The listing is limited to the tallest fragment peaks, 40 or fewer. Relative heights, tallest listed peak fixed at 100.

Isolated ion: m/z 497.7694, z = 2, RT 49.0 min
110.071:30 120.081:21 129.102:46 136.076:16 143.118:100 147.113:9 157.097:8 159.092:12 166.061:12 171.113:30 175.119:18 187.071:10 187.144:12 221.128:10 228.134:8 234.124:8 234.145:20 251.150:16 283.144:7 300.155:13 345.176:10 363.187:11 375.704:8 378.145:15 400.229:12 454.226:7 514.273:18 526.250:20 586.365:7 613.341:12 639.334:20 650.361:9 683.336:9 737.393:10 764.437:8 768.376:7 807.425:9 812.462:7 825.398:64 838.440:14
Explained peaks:
m/z 175.119: y1 +R
m/z 650.361: y5
m/z 737.393: y6 +S
m/z 838.440: y7 +T
m/z 157.097: b2 +GV
m/z 345.176: b4 +TS
m/z 129.102: a2
m/z 120.081: imm(F)
Top candidate: GVTSSQLFR 75% or something unlisted 25%

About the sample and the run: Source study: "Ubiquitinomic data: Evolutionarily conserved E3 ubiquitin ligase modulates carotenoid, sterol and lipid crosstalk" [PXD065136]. The sample comes from Phaffia rhodozyma. Experimental condition: strain: CBS 6938; genotype: wild type; material: cells; time: 12 h culture; extract: K-ε-GG ubiquitin remnant peptide enrichment. Digestion: trypsin. MS instrument: Q Exactive HF-X | fragmentation: HCD.